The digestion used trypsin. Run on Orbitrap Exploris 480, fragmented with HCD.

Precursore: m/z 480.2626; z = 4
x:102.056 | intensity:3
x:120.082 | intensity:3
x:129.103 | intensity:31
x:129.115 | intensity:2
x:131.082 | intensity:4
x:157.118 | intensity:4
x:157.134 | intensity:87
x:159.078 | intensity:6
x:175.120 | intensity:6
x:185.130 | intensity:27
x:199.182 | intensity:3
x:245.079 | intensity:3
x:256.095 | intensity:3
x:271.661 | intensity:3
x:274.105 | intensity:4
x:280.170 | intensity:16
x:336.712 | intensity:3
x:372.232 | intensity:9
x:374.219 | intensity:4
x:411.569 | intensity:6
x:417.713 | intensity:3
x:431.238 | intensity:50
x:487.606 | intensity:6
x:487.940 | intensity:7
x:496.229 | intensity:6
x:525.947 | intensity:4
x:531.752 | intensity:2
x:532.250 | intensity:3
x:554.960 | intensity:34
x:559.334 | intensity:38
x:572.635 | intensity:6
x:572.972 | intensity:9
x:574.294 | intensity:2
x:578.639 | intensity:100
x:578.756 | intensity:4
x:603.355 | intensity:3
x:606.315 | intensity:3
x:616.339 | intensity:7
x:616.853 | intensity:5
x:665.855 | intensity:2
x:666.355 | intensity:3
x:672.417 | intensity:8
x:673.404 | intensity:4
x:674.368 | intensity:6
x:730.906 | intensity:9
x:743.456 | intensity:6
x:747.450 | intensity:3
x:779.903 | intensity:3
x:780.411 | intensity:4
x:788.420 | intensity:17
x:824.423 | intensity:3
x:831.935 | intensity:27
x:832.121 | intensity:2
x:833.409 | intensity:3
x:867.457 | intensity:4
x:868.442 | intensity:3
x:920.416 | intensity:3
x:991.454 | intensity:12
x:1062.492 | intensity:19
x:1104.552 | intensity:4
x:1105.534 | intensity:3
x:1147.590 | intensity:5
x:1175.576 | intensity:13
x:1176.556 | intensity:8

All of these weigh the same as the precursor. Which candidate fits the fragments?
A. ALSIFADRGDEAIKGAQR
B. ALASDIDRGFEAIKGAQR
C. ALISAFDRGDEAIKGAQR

Chosen: B (ALASDIDRGFEAIKGAQR). Matches among the b and y ions: 15 for A, 23 for B and 15 for C.

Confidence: almost certain, 99%
Annotation:
  578.639 y16^3
  157.134 a2
  431.238 y4
  559.334 y5
  554.960 y15^3
  831.935 y15^2
  185.130 b2
  788.420 y14^2
  280.170 y5^2
  1175.576 b11
  372.232 y7^2
  730.906 y13^2
  672.417 y6
  616.339 y17^3
  487.940 y13^3 isotope
  674.368 y12^2
  743.456 y7
  175.120 y1
  411.569 y11^3
  487.606 y13^3
  159.078 internal AS
  616.853 y11^2
  525.947 y14^3
  780.411 y14-17^2 isotope
  867.457 y16^2
  374.219 y3
  274.105 internal ASD
  131.082 internal AS-28
  666.355 y12-17^2 isotope
  256.095 internal ASD-18
  120.082 Imm-F
  779.903 y14-17^2
  336.712 y6^2
  102.056 Imm-E
  271.661 y5-17^2
  824.423 b8-18
  129.115 Imm-R
  665.855 y12-17^2